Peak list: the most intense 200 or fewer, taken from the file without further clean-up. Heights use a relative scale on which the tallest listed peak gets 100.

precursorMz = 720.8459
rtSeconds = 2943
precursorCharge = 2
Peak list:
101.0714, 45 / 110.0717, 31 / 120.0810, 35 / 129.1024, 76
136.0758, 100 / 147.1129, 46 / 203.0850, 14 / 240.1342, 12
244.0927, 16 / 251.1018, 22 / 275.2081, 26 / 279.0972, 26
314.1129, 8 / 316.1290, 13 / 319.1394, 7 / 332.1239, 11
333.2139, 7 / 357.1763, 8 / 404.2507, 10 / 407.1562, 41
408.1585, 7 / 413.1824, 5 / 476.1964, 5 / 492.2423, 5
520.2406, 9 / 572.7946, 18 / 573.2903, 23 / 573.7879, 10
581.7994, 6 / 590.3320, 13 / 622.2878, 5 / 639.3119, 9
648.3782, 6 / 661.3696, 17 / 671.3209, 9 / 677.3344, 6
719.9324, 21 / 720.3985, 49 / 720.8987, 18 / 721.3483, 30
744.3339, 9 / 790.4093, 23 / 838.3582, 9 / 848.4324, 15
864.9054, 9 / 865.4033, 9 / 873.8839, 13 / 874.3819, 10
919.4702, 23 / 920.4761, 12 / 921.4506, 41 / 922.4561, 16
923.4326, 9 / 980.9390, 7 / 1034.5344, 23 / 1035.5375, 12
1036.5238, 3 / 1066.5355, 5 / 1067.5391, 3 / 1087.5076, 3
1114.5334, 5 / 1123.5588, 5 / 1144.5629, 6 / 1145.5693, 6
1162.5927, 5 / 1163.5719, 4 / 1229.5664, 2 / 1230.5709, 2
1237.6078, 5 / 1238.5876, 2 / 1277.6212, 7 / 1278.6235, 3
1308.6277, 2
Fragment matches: immonium Q = 101.0714, y1-H2O = 129.1024, immonium Y = 136.0758, y1 = 147.1129, int(DQ) = 244.0927, a2 = 251.1018, y2 = 275.2081, b2 = 279.0972, int(WE) = 316.1290, int(DQL) = 357.1763, y3 = 404.2507, b3 = 407.1562, b3+i = 408.1585, a4 = 492.2423, b4 = 520.2406, y9-H2O(2+) = 572.7946, y9-NH3(2+) = 573.2903, y9-NH3(2+)+i = 573.7879, y9(2+) = 581.7994, y4 = 590.3320, y10(2+) = 639.3119, y5 = 661.3696, y6 = 790.4093, y7 = 921.4506, y7+i = 922.4561, y8 = 1034.5344, y8+i = 1035.5375, y9 = 1162.5927, y10 = 1277.6212, y10+i = 1278.6235
Match: YDQLMEAWEKK
Confidence: secure, 99%
Error: +1.2 ppm; Bonds covered: 10 of 10; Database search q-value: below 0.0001; Neutral mass: 1439.677 Da

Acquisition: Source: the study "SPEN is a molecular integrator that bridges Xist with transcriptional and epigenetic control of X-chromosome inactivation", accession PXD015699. Sample origin: Mus musculus. Sample conditions: material: nuclear extract; extract: GFP-trap immunoprecipitate. The protease used was trypsin. Measured on Q Exactive HF-X (HCD).